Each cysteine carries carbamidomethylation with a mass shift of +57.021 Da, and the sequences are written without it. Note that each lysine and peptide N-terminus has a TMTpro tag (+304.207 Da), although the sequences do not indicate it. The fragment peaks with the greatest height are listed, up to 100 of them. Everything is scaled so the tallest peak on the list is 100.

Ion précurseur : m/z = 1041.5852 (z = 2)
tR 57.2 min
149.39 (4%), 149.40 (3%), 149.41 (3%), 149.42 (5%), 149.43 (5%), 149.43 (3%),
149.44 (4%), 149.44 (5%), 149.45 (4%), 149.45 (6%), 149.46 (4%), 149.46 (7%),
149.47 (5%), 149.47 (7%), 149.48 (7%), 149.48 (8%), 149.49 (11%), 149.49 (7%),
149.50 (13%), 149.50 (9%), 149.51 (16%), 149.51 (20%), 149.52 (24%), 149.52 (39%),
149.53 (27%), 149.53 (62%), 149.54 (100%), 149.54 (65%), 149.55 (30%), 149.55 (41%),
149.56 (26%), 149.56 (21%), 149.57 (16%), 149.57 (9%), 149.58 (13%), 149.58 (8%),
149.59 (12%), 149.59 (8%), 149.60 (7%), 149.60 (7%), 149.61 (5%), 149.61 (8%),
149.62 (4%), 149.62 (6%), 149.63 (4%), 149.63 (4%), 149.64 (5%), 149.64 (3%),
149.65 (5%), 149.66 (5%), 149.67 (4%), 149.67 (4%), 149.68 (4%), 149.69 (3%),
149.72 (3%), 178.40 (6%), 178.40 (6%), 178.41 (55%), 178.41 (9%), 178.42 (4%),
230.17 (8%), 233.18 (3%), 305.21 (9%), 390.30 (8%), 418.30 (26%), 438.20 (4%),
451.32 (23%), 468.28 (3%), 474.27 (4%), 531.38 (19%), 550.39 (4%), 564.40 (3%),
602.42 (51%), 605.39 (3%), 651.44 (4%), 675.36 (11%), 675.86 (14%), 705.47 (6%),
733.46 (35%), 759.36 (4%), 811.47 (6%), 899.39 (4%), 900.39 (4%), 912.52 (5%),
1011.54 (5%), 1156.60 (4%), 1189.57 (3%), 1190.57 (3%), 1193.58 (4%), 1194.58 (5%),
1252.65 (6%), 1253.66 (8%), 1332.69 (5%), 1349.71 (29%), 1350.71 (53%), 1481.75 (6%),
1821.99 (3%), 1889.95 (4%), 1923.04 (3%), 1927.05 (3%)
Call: LLAMPPNETCTVK, confident
Modifications: only the fixed ones | Elemental formula: C79[13C]14H158N18[15N]4O26S2 | Calculated monoisotopic mass: 2081.1510 Da | Mass error: +2.3 ppm | Matched intensity: 22% | Source protein: HBS1-like protein (HBS1L, Q9Y450) | Location: 520-532 | Taxon: Homo sapiens
Peaks accounted for: 602.42 [b3] | 733.46 [b4] | 1349.71 [y9] | 418.30 [b1] | 451.32 [y1] | 531.38 [b2] | 675.86 [y9++ isotope] | 675.36 [y9++] | 305.21 [cleaved tag] | 390.30 [a1] | 1253.66 [y8 isotope] | 1252.65 [y8] | 811.47 [y4] | 705.47 [a4] | 912.52 [y5] | 651.44 [y3] | 550.39 [y2]

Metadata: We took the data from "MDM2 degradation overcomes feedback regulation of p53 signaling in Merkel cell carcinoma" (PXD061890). Organism: Homo sapiens. Proteins were cut into peptides with trypsin. Fragment spectra were generated by HCD and measured on Orbitrap Fusion Lumos.